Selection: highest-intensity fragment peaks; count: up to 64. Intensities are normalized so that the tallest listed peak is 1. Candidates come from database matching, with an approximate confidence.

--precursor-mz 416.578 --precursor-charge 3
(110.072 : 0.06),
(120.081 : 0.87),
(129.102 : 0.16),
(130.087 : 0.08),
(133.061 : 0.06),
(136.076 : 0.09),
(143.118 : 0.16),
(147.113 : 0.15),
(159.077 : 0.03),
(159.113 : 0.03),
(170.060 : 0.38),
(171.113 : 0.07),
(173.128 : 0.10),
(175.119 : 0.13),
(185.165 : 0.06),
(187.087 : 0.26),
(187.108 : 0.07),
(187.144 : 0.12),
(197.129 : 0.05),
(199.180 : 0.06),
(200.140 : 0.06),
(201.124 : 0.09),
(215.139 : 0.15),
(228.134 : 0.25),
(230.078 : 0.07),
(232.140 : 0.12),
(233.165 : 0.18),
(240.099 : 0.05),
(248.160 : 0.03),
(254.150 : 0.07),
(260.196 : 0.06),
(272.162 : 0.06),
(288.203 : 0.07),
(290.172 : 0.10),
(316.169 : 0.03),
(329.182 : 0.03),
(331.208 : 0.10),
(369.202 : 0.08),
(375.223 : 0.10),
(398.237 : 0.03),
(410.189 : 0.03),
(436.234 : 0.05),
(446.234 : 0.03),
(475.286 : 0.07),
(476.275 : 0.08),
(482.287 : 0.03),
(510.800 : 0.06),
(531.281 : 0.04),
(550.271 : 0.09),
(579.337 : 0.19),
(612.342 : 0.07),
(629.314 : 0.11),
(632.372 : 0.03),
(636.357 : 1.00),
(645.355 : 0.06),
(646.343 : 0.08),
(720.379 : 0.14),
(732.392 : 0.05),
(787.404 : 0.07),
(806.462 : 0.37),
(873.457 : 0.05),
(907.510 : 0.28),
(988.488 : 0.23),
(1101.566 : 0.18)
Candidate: GGIITGIGPIHGR [very high, 99%]
Molecular formula: C55H94N18O15
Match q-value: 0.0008
Observed mass: 1246.712 Da
Ion assignments:
(110.072 : 0.06) (immonium H),
(120.081 : 0.87) (unassigned),
(129.102 : 0.16) (unassigned),
(130.087 : 0.08) (unassigned),
(133.061 : 0.06) (unassigned),
(136.076 : 0.09) (unassigned),
(143.118 : 0.16) (unassigned),
(147.113 : 0.15) (unassigned),
(159.077 : 0.03) (unassigned),
(159.113 : 0.03) (unassigned),
(170.060 : 0.38) (unassigned),
(171.113 : 0.07) (unassigned),
(173.128 : 0.10) (unassigned),
(175.119 : 0.13) (y1),
(185.165 : 0.06) (unassigned),
(187.087 : 0.26) (unassigned),
(187.108 : 0.07) (unassigned),
(187.144 : 0.12) (unassigned),
(197.129 : 0.05) (unassigned),
(199.180 : 0.06) (unassigned),
(200.140 : 0.06) (a3),
(201.124 : 0.09) (unassigned),
(215.139 : 0.15) (unassigned),
(228.134 : 0.25) (b3),
(230.078 : 0.07) (unassigned),
(232.140 : 0.12) (y2),
(233.165 : 0.18) (unassigned),
(240.099 : 0.05) (unassigned),
(248.160 : 0.03) (unassigned),
(254.150 : 0.07) (int. ITG-H2O),
(260.196 : 0.06) (unassigned),
(272.162 : 0.06) (int. ITG),
(288.203 : 0.07) (unassigned),
(290.172 : 0.10) (y5^2),
(316.169 : 0.03) (unassigned),
(329.182 : 0.03) (int. TGIG),
(331.208 : 0.10) (unassigned),
(369.202 : 0.08) (y3),
(375.223 : 0.10) (y7^2),
(398.237 : 0.03) (unassigned),
(410.189 : 0.03) (unassigned),
(436.234 : 0.05) (unassigned),
(446.234 : 0.03) (unassigned),
(475.286 : 0.07) (unassigned),
(476.275 : 0.08) (unassigned),
(482.287 : 0.03) (y4),
(510.800 : 0.06) (y10^2),
(531.281 : 0.04) (unassigned),
(550.271 : 0.09) (unassigned),
(579.337 : 0.19) (y5),
(612.342 : 0.07) (unassigned),
(629.314 : 0.11) (unassigned),
(632.372 : 0.03) (unassigned),
(636.357 : 1.00) (y6),
(645.355 : 0.06) (unassigned),
(646.343 : 0.08) (unassigned),
(720.379 : 0.14) (unassigned),
(732.392 : 0.05) (unassigned),
(787.404 : 0.07) (unassigned),
(806.462 : 0.37) (y8),
(873.457 : 0.05) (unassigned),
(907.510 : 0.28) (y9),
(988.488 : 0.23) (unassigned),
(1101.566 : 0.18) (unassigned)

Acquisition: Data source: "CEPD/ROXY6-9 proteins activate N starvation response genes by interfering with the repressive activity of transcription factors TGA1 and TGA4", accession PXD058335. The sample derives from Arabidopsis thaliana. Sample conditions: strain: Col-0; material: root; treatment: biotin 150 µM, 1 h; extract: streptavidin pull-down of biotinylated proteins. For digestion, trypsin was used. Instrument of acquisition: Q Exactive HF. Multiply charged fragments may be listed at their singly charged m/z, since the data were charge-deconvoluted.